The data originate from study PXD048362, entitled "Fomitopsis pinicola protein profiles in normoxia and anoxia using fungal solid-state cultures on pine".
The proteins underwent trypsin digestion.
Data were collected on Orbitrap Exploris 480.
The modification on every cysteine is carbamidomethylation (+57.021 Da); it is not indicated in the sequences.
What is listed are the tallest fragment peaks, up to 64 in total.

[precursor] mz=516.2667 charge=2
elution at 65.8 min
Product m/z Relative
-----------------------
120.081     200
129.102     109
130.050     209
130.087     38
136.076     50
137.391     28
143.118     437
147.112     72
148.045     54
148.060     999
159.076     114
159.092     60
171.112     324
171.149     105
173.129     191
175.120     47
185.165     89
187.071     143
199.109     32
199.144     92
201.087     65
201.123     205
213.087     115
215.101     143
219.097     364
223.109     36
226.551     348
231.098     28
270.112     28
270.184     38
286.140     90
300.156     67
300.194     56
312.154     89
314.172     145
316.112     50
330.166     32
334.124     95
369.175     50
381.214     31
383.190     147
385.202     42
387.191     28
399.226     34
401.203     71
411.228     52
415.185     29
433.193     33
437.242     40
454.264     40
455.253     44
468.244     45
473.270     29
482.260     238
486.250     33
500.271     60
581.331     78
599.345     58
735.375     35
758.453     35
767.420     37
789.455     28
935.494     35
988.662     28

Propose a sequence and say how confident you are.
#1 GLETVVVDAE (99%)

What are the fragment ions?
148.060 y1 | 143.118 a2 | 219.097 y2 | 171.112 b2 | 482.260 b5-H2O | 130.050 y1-H2O | 201.123 int TV | 173.129 int TV-CO | 383.190 b4-H2O | 314.172 int VVD | 215.101 int VD | 187.071 int DA | 213.087 int ET-H2O | 159.076 int DA-CO | 171.149 int VV-CO | 334.124 y3 | 199.144 int VV | 286.140 int VDA | 312.154 int ETV-H2O | 581.331 b6-H2O | 401.203 b4 | 300.156 b3 | 201.087 y2-H2O | 500.271 b5 | 599.345 b6 | 300.194 int TVV | 316.112 y3-H2O | 433.193 y4 | 330.166 int ETV | 415.185 y4-H2O | 231.098 int ET

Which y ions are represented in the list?
y1, y2, y3 and y4.